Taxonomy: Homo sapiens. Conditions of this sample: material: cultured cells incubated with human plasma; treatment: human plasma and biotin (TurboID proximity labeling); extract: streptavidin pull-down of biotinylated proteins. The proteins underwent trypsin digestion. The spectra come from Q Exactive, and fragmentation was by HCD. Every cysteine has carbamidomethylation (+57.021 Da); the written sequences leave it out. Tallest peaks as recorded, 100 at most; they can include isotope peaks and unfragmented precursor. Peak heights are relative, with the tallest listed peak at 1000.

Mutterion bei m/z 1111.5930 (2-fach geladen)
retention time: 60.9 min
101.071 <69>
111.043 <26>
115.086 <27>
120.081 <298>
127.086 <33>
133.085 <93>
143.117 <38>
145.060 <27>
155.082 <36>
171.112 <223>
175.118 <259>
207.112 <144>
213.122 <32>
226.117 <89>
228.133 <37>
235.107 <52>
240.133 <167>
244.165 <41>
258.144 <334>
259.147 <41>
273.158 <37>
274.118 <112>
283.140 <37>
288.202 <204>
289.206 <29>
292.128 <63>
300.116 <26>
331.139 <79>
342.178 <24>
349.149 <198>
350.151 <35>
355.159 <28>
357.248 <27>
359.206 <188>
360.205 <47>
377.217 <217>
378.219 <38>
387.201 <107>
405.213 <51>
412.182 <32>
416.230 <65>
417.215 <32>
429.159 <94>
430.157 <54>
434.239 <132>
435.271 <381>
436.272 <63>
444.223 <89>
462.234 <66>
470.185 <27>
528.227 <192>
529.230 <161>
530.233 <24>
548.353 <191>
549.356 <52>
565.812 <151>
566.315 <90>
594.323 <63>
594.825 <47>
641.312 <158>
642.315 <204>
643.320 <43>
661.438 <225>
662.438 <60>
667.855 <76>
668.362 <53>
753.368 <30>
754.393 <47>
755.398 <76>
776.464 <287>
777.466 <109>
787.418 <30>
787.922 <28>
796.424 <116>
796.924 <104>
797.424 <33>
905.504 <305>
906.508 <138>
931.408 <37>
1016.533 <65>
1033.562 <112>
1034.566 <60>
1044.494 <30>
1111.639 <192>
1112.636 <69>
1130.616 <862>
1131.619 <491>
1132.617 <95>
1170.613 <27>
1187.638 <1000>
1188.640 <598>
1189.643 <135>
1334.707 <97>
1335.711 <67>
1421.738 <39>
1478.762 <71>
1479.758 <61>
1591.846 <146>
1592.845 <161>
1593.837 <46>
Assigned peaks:
ion	m/z
y1 +R	175.118
b2 +IG	171.112
b3 +S	258.144
b4 +F	405.213
b5 +G	462.234
b9	931.408
b10 +L	1044.494
b14²⁺	787.418
y18-NH3²⁺	1016.533
b3-H2O	240.133
b4-H2O	387.201
b5-H2O	444.223
a2	143.117
a4	377.217
a5	434.239
Q immonium	101.071
F immonium	120.081
b3 M+1	259.147
a4 M+1	378.219
b14²⁺ M+1	787.922
Interpretation: IGSFGPQEDLLFLRASELAR via the M+3 peak [0.99]
Modifications: none
Calculated monoisotopic mass: 2218.1746 Da
Bond coverage: 8 of 19
From protein: Acetyl-CoA carboxylase 1 (ACACA, Q13085)
Protein positions: 1688-1707
Order not shown by the fragments: I1-G2, P6-D9, L11-R14, A15-A19